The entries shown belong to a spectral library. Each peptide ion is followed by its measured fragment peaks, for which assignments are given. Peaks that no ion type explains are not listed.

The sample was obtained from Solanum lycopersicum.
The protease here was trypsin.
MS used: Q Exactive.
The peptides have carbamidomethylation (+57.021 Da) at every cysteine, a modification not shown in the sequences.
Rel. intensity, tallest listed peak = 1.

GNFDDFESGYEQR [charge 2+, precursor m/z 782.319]
120.081;0.897 [imm. F]
155.045;0.084 [b2-NH3+]
172.071;0.570 [b2+]
175.120;0.139 [y1+]
235.108;0.093 [internal FD-CO]
263.103;0.133 [internal FD]
302.115;0.089 [b3-NH3+]
303.179;0.297 [y2+]
319.141;0.105 [b3+]
377.148;0.081 [internal NFD]
378.131;0.234 [internal FDD]
652.305;0.315 [y5+]
722.319;0.086 [y6-NH3+]
739.337;1.000 [y6+]
868.383;0.785 [y7+]
1015.452;0.480 [y8+]
1130.475;0.432 [y9+]
1245.505;0.682 [y10+]
ID confidence: secure

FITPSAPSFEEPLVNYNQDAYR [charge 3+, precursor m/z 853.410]
120.081;0.366 [imm. F]
136.076;0.199 [imm. Y]
175.119;0.146 [y1+]
183.149;0.245 [internal PL-CO]
211.144;0.217 [internal PL]
214.118;0.043 [internal VN]
215.140;0.119 [internal IT]
233.165;0.376 [a2+]
238.119;0.115 [internal PSA-H2O]
250.120;0.094 [internal NY-CO]
256.130;0.082 [internal PSA]
261.160;0.317 [b2+]
277.121;0.062 [internal FE]
278.115;0.049 [internal NY]
310.212;0.102 [internal PLV]
332.162;0.045 [internal PSF]
338.181;0.043 [y2+]
362.209;0.129 [b3+]
409.220;0.218 [y3+]
461.203;0.149 [internal PSFE]
524.249;0.130 [y4+]
590.247;0.250 [internal PSFEE]
599.322;0.103 [b6-H2O+]
617.334;0.153 [b6+]
652.307;0.167 [y5+]
676.837;0.149 [y11++]
714.381;0.095 [b7+]
766.349;0.416 [y6+]
801.404;0.047 [b8+]
929.409;0.375 [y7+]
948.488;0.049 [b9+]
1026.435;0.128 [y8-NH3+]
1043.453;1.000 [y8+]
1077.526;0.077 [b10+]
1125.510;0.074 [y9-NH3+]
1142.521;0.478 [y9+]
1188.554;0.048 [b11-H2O+]
1206.564;0.186 [b11+]
1237.591;0.079 [y10-H2O+]
1255.608;0.119 [y10+]
1352.652;0.457 [y11+]
ID confidence: secure

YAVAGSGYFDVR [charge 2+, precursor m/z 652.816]
120.081;0.063 [imm. F]
136.076;0.507 [imm. Y]
143.118;0.138 [internal AV-CO]
171.113;0.135 [internal AV]
175.119;0.140 [y1+]
207.113;0.526 [a2+]
228.135;0.019 [internal VAG]
235.108;1.000 [b2+]
242.150;0.037 [internal AVA]
274.187;0.677 [y2+]
334.176;0.215 [b3+]
372.188;0.012 [y3-NH3+]
389.216;0.038 [y3+]
405.213;0.012 [b4+]
422.204;0.011 [y7++]
519.256;0.018 [y4-NH3+]
536.286;0.045 [y4+]
699.346;0.046 [y5+]
756.367;0.182 [y6+]
843.399;0.161 [y7+]
882.411;0.030 [y8-H2O+]
900.420;0.759 [y8+]
953.444;0.038 [y9-H2O+]
971.458;0.923 [y9+]
1070.524;0.279 [y10+]
1141.565;0.091 [y11+]
ID confidence: secure

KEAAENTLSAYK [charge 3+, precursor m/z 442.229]
129.102;0.632 [y1-H2O+]
130.086;0.259 [y1-NH3+]
136.076;1.000 [imm. Y]
147.113;0.572 [y1+]
240.133;0.106 [b2-H2O+]
258.145;0.096 [b2+]
292.165;0.094 [y2-H2O+]
310.176;0.461 [y2+]
311.175;0.088 [b3-H2O+]
312.155;0.062 [b3-NH3+]
329.183;0.093 [b3+]
381.215;0.136 [y3+]
400.221;0.130 [b4+]
468.245;0.673 [y4+]
529.263;0.176 [b5+]
581.329;0.195 [y5+]
626.280;0.114 [b6-NH3+]
643.304;0.138 [b6+]
726.342;0.076 [b7-H2O+]
744.353;0.095 [b7+]
ID confidence: secure